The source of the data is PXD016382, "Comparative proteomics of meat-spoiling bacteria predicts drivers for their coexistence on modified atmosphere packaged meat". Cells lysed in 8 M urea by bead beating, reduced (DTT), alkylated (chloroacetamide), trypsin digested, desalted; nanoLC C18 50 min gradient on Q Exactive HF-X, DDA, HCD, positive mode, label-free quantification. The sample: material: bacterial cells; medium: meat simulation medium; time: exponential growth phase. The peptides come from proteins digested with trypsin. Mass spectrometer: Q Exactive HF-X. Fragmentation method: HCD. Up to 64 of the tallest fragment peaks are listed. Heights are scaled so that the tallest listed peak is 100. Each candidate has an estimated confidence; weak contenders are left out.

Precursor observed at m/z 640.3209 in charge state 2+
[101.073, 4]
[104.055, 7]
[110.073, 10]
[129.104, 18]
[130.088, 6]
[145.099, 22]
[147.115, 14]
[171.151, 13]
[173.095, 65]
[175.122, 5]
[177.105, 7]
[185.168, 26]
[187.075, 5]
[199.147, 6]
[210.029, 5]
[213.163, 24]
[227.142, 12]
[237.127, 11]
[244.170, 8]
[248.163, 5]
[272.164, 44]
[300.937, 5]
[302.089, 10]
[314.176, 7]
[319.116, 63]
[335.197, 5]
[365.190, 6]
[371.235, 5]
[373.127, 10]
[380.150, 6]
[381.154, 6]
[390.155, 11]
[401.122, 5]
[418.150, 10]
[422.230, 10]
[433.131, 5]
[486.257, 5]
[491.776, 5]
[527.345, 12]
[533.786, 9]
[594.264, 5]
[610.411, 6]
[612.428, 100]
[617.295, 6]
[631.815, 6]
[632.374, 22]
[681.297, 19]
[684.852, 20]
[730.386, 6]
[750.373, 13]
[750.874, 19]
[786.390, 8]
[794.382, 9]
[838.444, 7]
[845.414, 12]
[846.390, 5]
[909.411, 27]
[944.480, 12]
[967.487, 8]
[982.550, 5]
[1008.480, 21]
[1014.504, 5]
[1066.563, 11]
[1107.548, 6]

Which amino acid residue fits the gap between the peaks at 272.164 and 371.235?
The difference is 99.071, which corresponds to valine (V), residue mass 99.068.

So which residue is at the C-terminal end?
K, lysine.

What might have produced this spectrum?
TAVVDISNDAM[Oxidation]K (confident, 99%)

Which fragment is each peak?
  104.06 M immonium
  129.10 y1-H2O
  130.09 y1-NH3
  145.10 a2
  147.12 y1
  173.10 b2
  244.17 a3
  272.16 b3
  314.18 VVD internal
  365.19 y3
  371.24 b4
  594.26 y5
  617.30 y6-CH4SO
  631.82 p-NH3(2+)
  681.30 y6
  730.39 y7-CH4SO
  794.38 y7
  845.41 y8-CH4SO
  909.41 y8
  944.48 y9-CH4SO
  1008.48 y9
  1107.55 y10

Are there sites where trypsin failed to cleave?
Zero.